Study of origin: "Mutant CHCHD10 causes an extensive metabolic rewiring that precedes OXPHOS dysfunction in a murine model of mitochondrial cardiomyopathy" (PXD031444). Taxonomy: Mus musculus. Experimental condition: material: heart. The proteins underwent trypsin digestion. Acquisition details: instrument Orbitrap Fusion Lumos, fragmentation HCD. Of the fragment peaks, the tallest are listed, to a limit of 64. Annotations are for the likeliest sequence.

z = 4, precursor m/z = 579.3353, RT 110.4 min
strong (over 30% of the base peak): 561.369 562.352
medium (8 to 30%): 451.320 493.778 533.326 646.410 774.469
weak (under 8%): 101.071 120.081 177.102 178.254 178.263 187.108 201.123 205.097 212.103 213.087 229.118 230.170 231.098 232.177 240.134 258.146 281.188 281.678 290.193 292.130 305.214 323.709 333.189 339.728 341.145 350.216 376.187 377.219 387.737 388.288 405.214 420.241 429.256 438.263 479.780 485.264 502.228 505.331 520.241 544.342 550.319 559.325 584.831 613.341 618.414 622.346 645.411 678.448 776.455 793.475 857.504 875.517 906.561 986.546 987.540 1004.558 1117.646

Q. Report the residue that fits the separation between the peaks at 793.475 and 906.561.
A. Observed difference: 113.086. Matching residue: leucine or isoleucine (L/I). Residue mass: 113.084.

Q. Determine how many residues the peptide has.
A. It has 15 residues.

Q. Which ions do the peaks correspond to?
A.
451.320	y1
290.193	y2++
678.448	y3
339.728	y3++
793.475	y4
906.561	y5
420.241	b1
533.326	b2
646.410	b3
774.469	b4
875.517	b5
1004.558	b6
1117.646	b7
561.369	y2-H2O
562.352	y2-NH3
281.678	y2-NH3++
776.455	y4-NH3
857.504	b5-H2O
986.546	b6-H2O
987.540	b6-NH3
505.331	a2
618.414	a3
177.102	internal-GF-CO
201.123	internal-LS
205.097	internal-GF
213.087	internal-TE-H2O
229.118	internal-LD
231.098	internal-TE
240.134	internal-LSG-H2O
258.146	internal-LSG
292.130	internal-SGF
376.187	internal-FLD
405.214	internal-LSGF
101.071	immonium Q
120.081	immonium F
305.214	whole tag

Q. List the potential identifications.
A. (+304.21)-DLLQTELSGFLDVQK(+304.21) (99%)

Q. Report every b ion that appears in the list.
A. b1, b2, b3, b4, b5, b6 and b7.